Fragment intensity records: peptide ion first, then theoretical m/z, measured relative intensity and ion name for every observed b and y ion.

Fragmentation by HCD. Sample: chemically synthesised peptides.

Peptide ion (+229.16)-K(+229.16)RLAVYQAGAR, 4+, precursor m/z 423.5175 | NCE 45
[
175.119/100 y1
374.215/82 y4
303.178/56 y3
464.329/52 b4(2+)
248.515/37 b2(3+)
372.268/28 b2(2+)
309.888/23 b4(3+)
513.863/23 b5(2+)
502.273/22 y5
428.810/18 b3(2+)
665.337/11 y6
595.395/10 b6(2+)
294.218/9 b1(2+)
342.911/9 b5(3+)
246.156/8 y2
286.209/7 b3(3+)
397.266/7 b6(3+)
659.424/5 b7(2+)
764.405/5 y7
439.952/3 b7(3+)
835.442/3 y8
]

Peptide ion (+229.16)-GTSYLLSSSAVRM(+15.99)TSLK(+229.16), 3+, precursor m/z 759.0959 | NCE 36
[
576.392/100 y3
376.276/73 y1
751.419/73 b5
638.335/55 b4
677.440/45 y4
864.503/45 b6
287.192/18 b1
388.239/18 b2
475.271/18 b3
489.360/18 y2
951.535/18 b7
1196.636/18 b10
1295.704/18 b11
824.475/9 y5
1038.567/9 b8
1125.599/9 b9
]

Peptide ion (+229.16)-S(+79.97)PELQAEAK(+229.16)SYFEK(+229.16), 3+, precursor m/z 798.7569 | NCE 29
[
999.551/100 y13(2+)
397.169/94 b1
665.892/26 y7(2+)
376.276/19 y1
886.503/16 y11(2+)
829.961/14 y10(2+)
746.894/11 b9(2+)
902.482/11 y5
652.387/9 y3
815.450/8 y4
623.264/7 b3
630.374/7 y6(2+)
730.414/7 y8(2+)
505.318/6 y2
736.348/6 b4
1009.997/4 b13(2+)
1064.486/4 b7
864.407/3 b5
871.942/3 b11(2+)
951.025/3 y12(2+)
935.444/2 b6
1259.740/2 y6
]

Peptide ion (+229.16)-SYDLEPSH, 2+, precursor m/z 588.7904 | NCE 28
[
837.419/100 b5
156.077/73 y1
340.162/68 y3
595.292/36 b3
1021.504/33 b7
708.377/17 b4
243.109/13 y2
934.472/7 b6
]

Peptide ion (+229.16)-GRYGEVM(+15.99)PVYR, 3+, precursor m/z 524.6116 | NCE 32
[
534.303/100 y4
175.119/52 y1
519.766/46 b7(2+)
396.714/39 b5(2+)
446.248/30 b6(2+)
617.826/26 b9(2+)
681.339/14 y5
267.655/13 y4(2+)
699.358/10 b10(2+)
780.407/10 y6
222.150/9 b2(2+)
338.182/8 y2
437.251/7 y3
568.292/6 b8(2+)
792.420/6 b5
1038.524/5 b7
332.192/4 b4(2+)
891.489/4 b6
]

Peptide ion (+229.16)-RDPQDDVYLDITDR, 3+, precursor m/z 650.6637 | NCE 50
[
175.119/100 y1
478.735/83 b6(2+)
421.222/42 b5(2+)
504.278/40 y4
251.153/30 b2(2+)
193.639/25 b1(2+)
501.298/24 b2
956.464/24 b6
598.351/18 b3
386.271/14 b1
619.305/14 y5
841.437/12 b5
391.194/10 y3
732.389/8 y6
290.146/7 y2
363.708/7 b4(2+)
528.270/7 b7(2+)
299.679/6 b3(2+)
895.452/6 y7
609.801/4 b8(2+)
726.410/4 b4
994.520/4 y8
1055.532/2 b7
1109.547/2 y9
]

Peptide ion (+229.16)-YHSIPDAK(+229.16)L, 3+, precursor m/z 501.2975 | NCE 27
[
386.742/100 y5(2+)
772.477/50 y5
730.409/35 b4
309.166/26 b3(2+)
617.324/22 b3
365.708/16 b4(2+)
560.397/13 y3
675.424/11 y4
489.360/6 y2
265.650/5 b2(2+)
530.292/5 b2
443.284/3 y6(2+)
471.748/3 b6(2+)
393.234/1 b1
507.266/1 b7(2+)
]

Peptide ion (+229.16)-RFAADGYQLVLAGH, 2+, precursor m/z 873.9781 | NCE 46
[
156.077/100 y1
213.098/41 y2
790.441/38 b5
569.796/31 b8(2+)
284.135/15 y3
1010.526/15 b7
386.271/13 b1
505.766/12 b7(2+)
847.462/10 b6
675.414/9 b4
1138.584/8 b8
397.219/4 y4
604.377/3 b3
533.340/2 b2
626.338/2 b9(2+)
1251.668/2 b9
]

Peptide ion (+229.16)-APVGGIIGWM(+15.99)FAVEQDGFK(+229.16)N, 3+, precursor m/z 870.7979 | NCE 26
[
837.540/100 b7
1066.537/80 y7
694.409/72 y4
894.561/69 b8
809.435/62 y5
724.456/57 b6
1080.640/48 b9
490.319/46 y2
937.494/41 y6
1165.605/30 y8
1227.676/28 b10
637.387/18 y3
497.328/15 b3
1383.711/15 y10
301.207/13 b1
1236.642/13 y9
583.306/11 y8(2+)
1374.744/10 b11
469.251/8 y6(2+)
611.371/8 b5
618.825/8 y9(2+)
]

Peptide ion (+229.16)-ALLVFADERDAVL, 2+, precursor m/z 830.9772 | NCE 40
[
702.378/100 y6
301.207/88 b1
414.291/78 b2
527.375/77 b3
626.444/61 b4
773.512/27 b5
959.576/26 b7
573.336/24 y5
680.377/17 b10(2+)
1247.663/16 y11
1134.579/15 y10
844.549/12 b6
1035.510/12 y9
231.170/9 y2
1360.747/9 y12
1088.619/6 b8
302.207/5 y3
622.864/5 b9(2+)
817.405/5 y7
888.442/5 y8
715.896/4 b11(2+)
132.102/3 y1
765.430/3 b12(2+)
680.877/2 y12(2+)
]

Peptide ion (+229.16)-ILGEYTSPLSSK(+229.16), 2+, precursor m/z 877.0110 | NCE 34
[
343.254/100 b1
760.477/85 y5
642.402/58 b4
456.338/56 b2
847.509/42 y6
1410.768/40 y11
1297.684/39 y10
550.340/37 y3
376.276/35 y1
948.556/34 y7
993.545/33 b7
805.466/30 b5
906.513/30 b6
1111.620/28 y8
463.308/27 y2
513.360/20 b3
1203.682/10 b9
1240.662/8 y9
1290.714/6 b10
663.424/4 y4
1377.746/3 b11
424.258/2 y6(2+)
705.888/2 y11(2+)
]

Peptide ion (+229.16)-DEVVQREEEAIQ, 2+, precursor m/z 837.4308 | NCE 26
[
764.396/100 b11(2+)
707.854/50 b10(2+)
672.336/31 b9(2+)
1329.664/15 y11
1527.785/13 b11
147.076/11 y1
345.197/11 b1
607.814/10 b8(2+)
1414.701/9 b10
1101.553/8 y9
1200.622/8 y10
474.240/7 b2
573.308/6 b3
800.435/6 b5
1002.485/6 y8
260.160/5 y2
543.293/5 b7(2+)
1343.664/5 b9
478.772/4 b6(2+)
874.427/4 y7
956.536/2 b6
1214.621/2 b8
460.240/1 y4
]

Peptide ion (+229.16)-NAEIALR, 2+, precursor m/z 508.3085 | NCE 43
[
544.293/100 b3
175.119/84 y1
657.377/42 b4
728.414/26 b5
415.250/25 b2
344.213/20 b1
472.324/19 y4
672.404/9 y6
288.203/6 y2
359.240/6 y3
601.367/3 y5
]

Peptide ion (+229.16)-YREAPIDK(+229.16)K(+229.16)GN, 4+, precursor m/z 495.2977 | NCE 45
[
537.793/100 b7(2+)
275.171/74 b2(2+)
339.692/60 b3(2+)
393.234/44 b1
452.803/41 y4(2+)
423.737/35 b5(2+)
510.316/35 y5(2+)
615.385/33 y7(2+)
1074.578/23 b7
375.211/22 b4(2+)
547.340/20 y3
566.858/16 y6(2+)
133.061/12 y1
678.377/11 b3
549.335/10 b2
716.422/10 b8(2+)
480.279/9 b6(2+)
846.467/8 b5
959.551/7 b6
529.319/6 y10(3+)
650.903/6 y8(2+)
715.424/4 y9(2+)
190.082/3 y2
]